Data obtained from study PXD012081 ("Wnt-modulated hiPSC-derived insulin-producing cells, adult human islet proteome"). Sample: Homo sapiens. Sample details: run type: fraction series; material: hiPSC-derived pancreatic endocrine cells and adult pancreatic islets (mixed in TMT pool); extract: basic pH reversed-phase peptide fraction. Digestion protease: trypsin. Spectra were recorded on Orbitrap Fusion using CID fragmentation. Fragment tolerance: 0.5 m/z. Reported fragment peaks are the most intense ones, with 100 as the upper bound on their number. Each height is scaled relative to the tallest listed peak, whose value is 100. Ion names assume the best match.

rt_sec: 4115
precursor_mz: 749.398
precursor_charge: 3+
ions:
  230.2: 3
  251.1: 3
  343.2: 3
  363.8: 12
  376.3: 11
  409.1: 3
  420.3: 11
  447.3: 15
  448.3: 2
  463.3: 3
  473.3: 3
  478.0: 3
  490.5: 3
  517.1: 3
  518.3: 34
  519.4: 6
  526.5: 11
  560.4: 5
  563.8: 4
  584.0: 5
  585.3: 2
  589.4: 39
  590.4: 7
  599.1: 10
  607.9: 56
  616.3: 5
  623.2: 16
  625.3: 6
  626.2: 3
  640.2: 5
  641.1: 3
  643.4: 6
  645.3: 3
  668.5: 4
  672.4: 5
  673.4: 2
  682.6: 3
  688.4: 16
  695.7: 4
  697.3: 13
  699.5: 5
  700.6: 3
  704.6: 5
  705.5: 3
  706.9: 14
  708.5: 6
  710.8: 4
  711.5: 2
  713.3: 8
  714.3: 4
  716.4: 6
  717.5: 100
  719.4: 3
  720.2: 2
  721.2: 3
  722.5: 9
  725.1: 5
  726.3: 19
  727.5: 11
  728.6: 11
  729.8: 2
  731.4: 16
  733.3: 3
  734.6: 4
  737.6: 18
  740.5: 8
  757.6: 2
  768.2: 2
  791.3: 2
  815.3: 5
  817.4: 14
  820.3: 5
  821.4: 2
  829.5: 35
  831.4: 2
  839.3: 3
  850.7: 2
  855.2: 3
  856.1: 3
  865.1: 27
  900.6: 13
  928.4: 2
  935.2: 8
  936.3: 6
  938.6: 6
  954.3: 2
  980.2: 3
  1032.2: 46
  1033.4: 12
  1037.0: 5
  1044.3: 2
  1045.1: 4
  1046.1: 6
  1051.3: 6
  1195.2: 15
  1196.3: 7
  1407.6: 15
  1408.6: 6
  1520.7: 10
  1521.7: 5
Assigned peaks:
ion	m/z
y(1) +K[TMT6plex]	376.3
y(2) +A	447.3
y(3) +A	518.3
y(4) +A	589.4
y(5) +H	726.3
y(5)(2+)	363.8
y(6) +I	839.3
y(6)(2+)	420.3
y(8)(2+) +PD	526.5
y(9)(2+) +Y	607.9
y(14)(2+)	831.4
b(1) +[TMT6plex]-I	343.2
b(3) +QN	585.3
b(4) +S	672.4
b(8)	1032.2
b(11) +YPD	1407.6
b(12) +I	1520.7
b(13)(2+) +H	829.5
b(14)(2+) +A	865.1
b(15)(2+) +A	900.6
y(9)-H2O(2+)	599.1
y(11)-H2O(2+)	706.9
a(5)	731.4
y(2) iso1	448.3
y(3) iso1	519.4
y(4) iso1	590.4
b(4) iso1	673.4
y(5) iso1	727.5
b(8) iso1	1033.4
b(11) iso1	1408.6
b(12) iso1	1521.7
Proposed sequence: [TMT6plex]-IQNSSGTDYPDIHAAAK[TMT6plex] (prob. 0.99)
Intensity explained: 50%; Backbone bonds with an ion: 11 of 16